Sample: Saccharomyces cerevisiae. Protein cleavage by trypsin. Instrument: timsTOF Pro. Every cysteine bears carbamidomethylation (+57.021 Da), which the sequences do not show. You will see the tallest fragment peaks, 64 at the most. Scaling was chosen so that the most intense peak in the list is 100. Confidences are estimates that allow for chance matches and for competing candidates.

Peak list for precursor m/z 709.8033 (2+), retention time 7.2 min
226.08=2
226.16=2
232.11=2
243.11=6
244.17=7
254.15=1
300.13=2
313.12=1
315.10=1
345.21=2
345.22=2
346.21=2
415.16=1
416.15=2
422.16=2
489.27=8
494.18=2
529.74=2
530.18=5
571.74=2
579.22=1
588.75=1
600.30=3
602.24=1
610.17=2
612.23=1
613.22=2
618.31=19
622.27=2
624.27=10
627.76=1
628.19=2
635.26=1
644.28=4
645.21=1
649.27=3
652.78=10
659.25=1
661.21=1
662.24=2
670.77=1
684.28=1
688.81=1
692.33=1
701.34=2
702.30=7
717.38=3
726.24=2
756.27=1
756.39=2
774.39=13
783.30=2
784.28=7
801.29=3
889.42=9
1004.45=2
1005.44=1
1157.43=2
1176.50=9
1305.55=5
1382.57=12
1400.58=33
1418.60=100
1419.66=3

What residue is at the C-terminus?
Lysine (K).

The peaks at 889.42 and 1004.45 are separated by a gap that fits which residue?
Delta = 115.03; match: aspartate (D) (residue mass 115.03).

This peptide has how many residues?
Peptide length = 15 residues.

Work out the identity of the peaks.
m/z 244.17: y2
m/z 345.22: y3
m/z 489.27: y5
m/z 618.31: y6
m/z 717.38: y7
m/z 774.39: y8
m/z 889.42: y9
m/z 1004.45: y10
m/z 1176.50: y12
m/z 588.75: y12++
m/z 624.27: y13++
m/z 652.78: y14++
m/z 243.11: b3
m/z 300.13: b4
m/z 415.16: b5
m/z 530.18: b6
m/z 645.21: b7
m/z 801.29: b9
m/z 226.16: y2-H2O
m/z 600.30: y6-H2O
m/z 756.39: y8-H2O
m/z 644.28: y14-NH3++
m/z 226.08: b3-NH3
m/z 628.19: b7-NH3
m/z 783.30: b9-H2O
m/z 784.28: b9-NH3
m/z 1157.43: b13-H2O
m/z 1418.60: parent

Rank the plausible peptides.
* NGAGDDDGVEGSTPK - very high

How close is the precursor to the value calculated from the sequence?
The calculated value is m/z 709.8051, and the resulting error is -2.6 ppm.

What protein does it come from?
Chromatin structure-remodeling complex protein RSC6 (RSC6, P25632), residues 291 to 305.

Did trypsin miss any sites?
It has none.